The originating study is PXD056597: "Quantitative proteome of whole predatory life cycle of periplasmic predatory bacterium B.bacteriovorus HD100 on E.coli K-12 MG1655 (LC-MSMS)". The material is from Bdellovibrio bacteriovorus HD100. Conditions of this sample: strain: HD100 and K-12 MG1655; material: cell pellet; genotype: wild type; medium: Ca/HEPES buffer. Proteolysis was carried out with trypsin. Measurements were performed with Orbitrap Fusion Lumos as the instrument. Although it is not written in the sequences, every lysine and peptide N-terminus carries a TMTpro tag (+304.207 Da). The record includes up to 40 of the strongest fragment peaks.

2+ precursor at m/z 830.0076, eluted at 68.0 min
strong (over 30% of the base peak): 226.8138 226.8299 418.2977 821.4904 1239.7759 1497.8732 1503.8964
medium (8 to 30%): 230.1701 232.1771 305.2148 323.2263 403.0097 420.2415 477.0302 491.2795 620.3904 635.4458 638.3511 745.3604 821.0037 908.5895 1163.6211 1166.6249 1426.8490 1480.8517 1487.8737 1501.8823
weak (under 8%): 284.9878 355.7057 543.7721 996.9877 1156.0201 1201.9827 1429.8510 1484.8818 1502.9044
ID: DAFLTSLKR, 95%
Modified residues: only the fixed ones; Mass error: -0.4 ppm; Protein match: Beta sliding clamp (dnaN, Q6MRS0); Position in protein: 263-271; Taxon: Bdellovibrio bacteriovorus; Precursor neutral mass: 1658.001 Da; Residues whose order the peaks leave open: T5-K8
Explained peaks:
prec-17^2 821.4904
y8 1239.7759
y8^2 620.3904
b1 420.2415
cleaved tag 305.2148
prec-18^2 821.0037
b2 491.2795
y5 908.5895
b3 638.3511
b8 1484.8818